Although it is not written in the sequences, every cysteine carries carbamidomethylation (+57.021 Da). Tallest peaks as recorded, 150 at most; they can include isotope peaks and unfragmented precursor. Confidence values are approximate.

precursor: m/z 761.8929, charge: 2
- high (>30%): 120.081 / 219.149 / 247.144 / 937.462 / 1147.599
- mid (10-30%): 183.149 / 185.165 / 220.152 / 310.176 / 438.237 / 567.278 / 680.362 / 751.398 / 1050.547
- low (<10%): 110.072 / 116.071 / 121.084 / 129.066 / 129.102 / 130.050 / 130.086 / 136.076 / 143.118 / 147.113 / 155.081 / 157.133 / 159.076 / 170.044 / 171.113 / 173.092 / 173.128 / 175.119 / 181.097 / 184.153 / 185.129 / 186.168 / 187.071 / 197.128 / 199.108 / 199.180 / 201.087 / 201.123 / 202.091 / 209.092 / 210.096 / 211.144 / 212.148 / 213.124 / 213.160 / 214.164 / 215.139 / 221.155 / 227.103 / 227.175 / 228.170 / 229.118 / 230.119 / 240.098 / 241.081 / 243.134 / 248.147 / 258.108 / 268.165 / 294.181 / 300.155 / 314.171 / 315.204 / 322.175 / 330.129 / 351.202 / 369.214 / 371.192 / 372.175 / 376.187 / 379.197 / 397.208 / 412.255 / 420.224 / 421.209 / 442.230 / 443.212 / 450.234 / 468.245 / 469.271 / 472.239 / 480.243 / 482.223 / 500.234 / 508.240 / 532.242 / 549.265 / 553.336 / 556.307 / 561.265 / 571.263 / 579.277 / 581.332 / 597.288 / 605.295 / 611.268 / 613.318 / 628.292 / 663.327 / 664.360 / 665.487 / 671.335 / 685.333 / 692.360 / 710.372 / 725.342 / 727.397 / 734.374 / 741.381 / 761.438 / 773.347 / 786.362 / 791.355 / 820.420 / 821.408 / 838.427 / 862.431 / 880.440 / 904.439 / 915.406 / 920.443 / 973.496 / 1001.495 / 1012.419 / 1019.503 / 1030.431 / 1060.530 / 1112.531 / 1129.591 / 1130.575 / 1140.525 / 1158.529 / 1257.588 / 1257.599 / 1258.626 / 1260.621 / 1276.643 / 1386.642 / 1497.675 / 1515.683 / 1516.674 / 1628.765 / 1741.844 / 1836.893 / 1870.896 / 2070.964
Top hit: FVEPLGEALEQYK
Reliability: 99%
Modifications: none | Share of listed intensity explained: 76% | Source protein: DNA polymerase epsilon subunit 3 (LOC118276818, A0A2H1VXU8) | Location: 81-93
Interpreted peaks: imm(F) (120.081), imm(F) isotope (121.084), y1-H2O (129.102), y1-NH3 (130.086), imm(Y) (136.076), int. LG-CO (143.118), y1 (147.113), int. AL-CO (157.133), int. GE-CO (159.076), int. LG (171.113), int. EA-CO (173.092), int. PL-CO (183.149), int. PL-CO isotope (184.153), int. AL (185.129), int. GE (187.071), int. EP-CO (199.108), int. EA (201.087), int. VE-CO (201.123), int. EA isotope (202.091), int. EP-H2O (209.092), int. EP-H2O isotope (210.096), int. PL (211.144), int. PL isotope (212.148), int. LE-CO (215.139), a2 (219.149), a2 isotope (220.152), a2 2nd isotope (221.155), int. EP (227.103), int. VE (229.118), int. VE isotope (230.119), int. EQ-H2O (240.098), int. LE (243.134), b2 (247.144), b2 isotope (248.147), int. EQ (258.108), int. PLG (268.165), int. LGE (300.155), y2 (310.176), int. EAL (314.171), int. LEQ (371.192), b3 (376.187), int. EPLG (397.208), y3-H2O (420.224), y3-NH3 (421.209), y3 (438.237), int. ALEQ (442.230), int. EALE (443.212), int. PLGEA (468.245), y4-H2O (549.265), y4 (567.278), int. PLGEAL (581.332), y5 (680.362), y6-NH3 (734.374), y6 (751.398), y7-H2O (862.431), y7 (880.440), y8-NH3 (920.443), y8 (937.462), y9 (1050.547), y10-H2O (1129.591), y10-NH3 (1130.575), y10 (1147.599), y11-H2O (1258.626), y11 (1276.643)

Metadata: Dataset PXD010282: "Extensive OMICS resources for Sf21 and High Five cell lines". Species in the dataset: Spodoptera frugiperda and Trichoplusia ni. Peptides were generated by digestion with trypsin. Peaks come from MaxQuant's processed lists, in which most multiply charged fragments are given as 1+.